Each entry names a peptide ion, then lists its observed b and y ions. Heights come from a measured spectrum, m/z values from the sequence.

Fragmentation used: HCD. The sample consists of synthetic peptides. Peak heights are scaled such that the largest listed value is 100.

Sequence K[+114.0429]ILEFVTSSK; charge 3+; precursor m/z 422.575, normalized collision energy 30
147.1128 13 y1
211.6159 2 y4^2+
234.1448 21 y2
261.1501 12 y5^2+
321.1768 17 y3
356.2292 12 b2
422.2245 100 y4
469.3133 9 b3
521.2930 17 y5
598.3559 14 b4
668.3614 16 y6
745.4243 16 b5
797.4039 10 y7
910.4880 2 y8

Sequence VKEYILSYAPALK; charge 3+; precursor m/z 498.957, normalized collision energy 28
147.1128 4 y1
214.6470 8 y4^2+
228.1707 5 b2
250.1656 3 y5^2+
260.1969 9 y2
317.1840 2 b5^2+
331.2340 4 y3
331.6972 6 y6^2+
357.2133 4 b3
373.7260 1 b6^2+
375.2133 6 y7^2+
417.2420 4 b7^2+
428.2867 76 y4
431.7553 3 y8^2+
498.7737 2 b8^2+
499.3239 69 y5
520.2766 12 b4
534.2922 10 b9^2+
633.3607 60 b5
634.3503 17 y11^2+
662.3872 48 y6
698.3978 3 y12^2+
746.4447 11 b6
749.4192 100 y7
833.4767 8 b7
862.5033 14 y8
996.5400 3 b8

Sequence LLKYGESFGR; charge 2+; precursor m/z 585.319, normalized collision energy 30
175.1190 9 y1
227.1754 9 b2
355.2704 4 b3
466.2408 9 y4
472.2352 78 y8^2+
518.3337 15 b4
528.7773 17 y9^2+
595.2834 5 y5
652.3049 52 y6
815.3682 100 y7
943.4632 42 y8
995.5197 3 b9
1056.5472 3 y9

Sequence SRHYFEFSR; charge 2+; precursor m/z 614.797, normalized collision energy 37
175.1190 73 y1
244.1404 44 b2
262.1510 13 y2
272.6350 5 b4^2+
346.1692 21 b5^2+
381.1993 18 b3
409.2194 47 y3
410.6905 27 b6^2+
484.2247 11 b7^2+
493.2299 46 y7^2+
538.2620 20 y4
544.2626 24 b4
571.2805 7 y8^2+
685.3304 71 y5
691.3311 19 b5
820.3737 57 b6
848.3937 100 y6
967.4421 14 b7
985.4526 84 y7
1054.4741 6 b8

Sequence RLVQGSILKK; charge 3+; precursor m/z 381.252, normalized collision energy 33
147.1128 18 y1
185.1341 1 b3^2+
194.6496 2 y3^2+
249.1634 6 b4^2+
251.1916 3 y4^2+
270.1924 82 b2
275.2078 38 y2
277.6741 2 b5^2+
294.7076 3 y5^2+
323.2183 2 y6^2+
369.2609 100 b3
388.2918 40 y3
497.3195 12 b4
498.3217 3 b9^2+
501.3759 14 y4
554.3409 23 b5
588.4079 8 y5
641.3729 14 b6
645.4294 20 y6
754.4570 3 b7
773.4880 2 y7

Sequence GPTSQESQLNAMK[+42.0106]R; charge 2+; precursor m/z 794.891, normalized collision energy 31
155.0815 23 b2
175.1190 10 y1
256.1292 23 b3
345.2245 8 y2
476.2650 12 y3
547.3021 24 y4
661.3450 43 y5
774.4291 51 y6
902.4877 23 y7
989.5197 100 y8
1118.5623 89 y9
1246.6208 43 y10
1333.6528 34 y11
1434.7006 24 y12

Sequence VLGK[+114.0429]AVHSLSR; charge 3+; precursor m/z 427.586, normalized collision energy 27
175.1190 1 y1
213.1598 7 b2
262.1510 2 y2
300.1666 5 y5^2+
375.2350 3 y3
385.2194 3 y7^2+
462.2671 10 y4
506.2883 18 y8^2+
534.7991 100 y9^2+
583.3562 2 b5
591.3411 41 y10^2+
599.3260 14 y5
698.3944 7 y6
769.4315 13 y7

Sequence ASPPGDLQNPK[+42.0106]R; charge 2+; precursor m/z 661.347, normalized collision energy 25
533.7856 2 y9^2+
582.3120 100 y10^2+
625.8280 1 y11^2+
1066.5640 4 y9

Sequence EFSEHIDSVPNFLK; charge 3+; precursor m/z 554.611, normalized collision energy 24
147.1128 2 y1
277.1183 2 b2
309.6841 37 y5^2+
359.2183 1 y6^2+
407.2653 2 y3
521.3082 3 y4
585.3193 4 y10^2+
618.3610 100 y5
649.8406 3 y11^2+
693.3566 25 y12^2+
717.4294 1 y6
766.8908 3 y13^2+
804.4614 3 y7
919.4883 3 y8
945.3948 2 b8

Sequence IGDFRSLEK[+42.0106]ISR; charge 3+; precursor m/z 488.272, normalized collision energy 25
171.1128 4 b2
262.1510 1 y2
286.1397 1 b3
375.2350 2 y3
515.8038 2 y8^2+
544.7904 1 b9^2+
545.3406 2 y4
589.3380 20 y9^2+
646.8515 25 y10^2+
674.3832 3 y5
675.3622 100 y11^2+
789.4254 3 b7

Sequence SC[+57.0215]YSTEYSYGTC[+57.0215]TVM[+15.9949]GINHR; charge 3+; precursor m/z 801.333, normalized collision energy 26
175.1190 4 y1
248.0699 65 b2
411.1333 14 b3
426.2208 5 y3
602.7817 4 y10^2+
631.2924 5 y11^2+
712.8241 13 y12^2+
743.3617 13 y6
756.3401 30 y13^2+
837.8718 36 y14^2+
902.3931 28 y15^2+
952.9169 35 y16^2+
996.4329 74 y17^2+
1077.9646 100 y18^2+
1103.5084 5 y9
1261.5776 7 y11

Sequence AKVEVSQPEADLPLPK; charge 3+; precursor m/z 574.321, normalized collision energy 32
147.1128 7 y1
200.1394 15 b2
227.6548 3 y4^2+
244.1656 85 y2
299.2078 6 b3
307.6790 4 b6^2+
357.2496 4 y3
371.7083 3 b7^2+
420.2347 2 b8^2+
428.2504 15 b4
454.3024 49 y4
490.2766 100 y9^2+
527.3188 30 b5
567.3865 32 y5
614.3508 12 b6
682.4134 26 y6
742.4094 44 b7
753.4505 65 y7
882.4931 20 y8
968.5048 2 b9
979.5459 53 y9
1154.5688 2 b11